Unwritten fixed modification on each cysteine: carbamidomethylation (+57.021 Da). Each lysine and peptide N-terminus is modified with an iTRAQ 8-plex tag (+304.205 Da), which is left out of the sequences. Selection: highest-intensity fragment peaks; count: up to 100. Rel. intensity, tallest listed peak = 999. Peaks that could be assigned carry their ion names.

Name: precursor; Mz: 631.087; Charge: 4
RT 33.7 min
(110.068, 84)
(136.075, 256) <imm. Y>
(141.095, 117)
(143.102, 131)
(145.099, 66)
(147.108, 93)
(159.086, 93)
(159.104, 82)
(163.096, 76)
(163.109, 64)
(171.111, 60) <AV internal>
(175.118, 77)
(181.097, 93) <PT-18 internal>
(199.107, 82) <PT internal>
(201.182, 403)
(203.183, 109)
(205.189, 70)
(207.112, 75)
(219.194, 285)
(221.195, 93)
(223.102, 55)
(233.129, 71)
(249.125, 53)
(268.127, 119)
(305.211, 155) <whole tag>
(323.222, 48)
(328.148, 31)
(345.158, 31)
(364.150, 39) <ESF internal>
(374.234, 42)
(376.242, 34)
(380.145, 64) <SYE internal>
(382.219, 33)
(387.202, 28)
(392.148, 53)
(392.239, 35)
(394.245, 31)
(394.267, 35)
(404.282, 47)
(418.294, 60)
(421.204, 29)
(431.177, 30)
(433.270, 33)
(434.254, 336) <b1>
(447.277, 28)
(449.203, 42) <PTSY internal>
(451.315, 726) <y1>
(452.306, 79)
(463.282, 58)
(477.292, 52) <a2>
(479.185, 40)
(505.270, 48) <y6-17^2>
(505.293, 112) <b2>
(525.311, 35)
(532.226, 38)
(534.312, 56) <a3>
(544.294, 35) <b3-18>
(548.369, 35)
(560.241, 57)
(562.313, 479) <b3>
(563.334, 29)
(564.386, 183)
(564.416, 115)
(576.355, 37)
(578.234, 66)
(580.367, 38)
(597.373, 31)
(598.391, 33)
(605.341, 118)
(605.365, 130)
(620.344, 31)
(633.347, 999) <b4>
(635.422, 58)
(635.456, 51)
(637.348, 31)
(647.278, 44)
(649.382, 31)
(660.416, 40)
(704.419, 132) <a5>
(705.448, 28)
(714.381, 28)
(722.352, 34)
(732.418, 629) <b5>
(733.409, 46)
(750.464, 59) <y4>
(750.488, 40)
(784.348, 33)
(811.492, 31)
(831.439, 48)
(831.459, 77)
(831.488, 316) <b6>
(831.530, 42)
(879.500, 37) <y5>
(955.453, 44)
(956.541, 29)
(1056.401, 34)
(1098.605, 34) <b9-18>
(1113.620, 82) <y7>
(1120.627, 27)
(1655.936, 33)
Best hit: EAGAVVPTSYESFEDAIK
Assignment confidence: 99%
Modifications: only the fixed ones | Chemical formula: C99[13C]14H177N25[15N]2O37 | Calculated monoisotopic mass: 2520.3209 Da | Matched intensity: 51% | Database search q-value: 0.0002 | Neutral mass: 2520.319 Da | Order not fixed by the main ion series: P7-E11, S12-F13, D15-I17

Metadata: organism=Arachis hypogaea. The sample: run type: fraction series; material: shell; extract: high-pH reversed-phase peptide fraction; itraq channels: mixed treatment conditions. Proteolysis was carried out with trypsin. Instrument | TripleTOF 5600.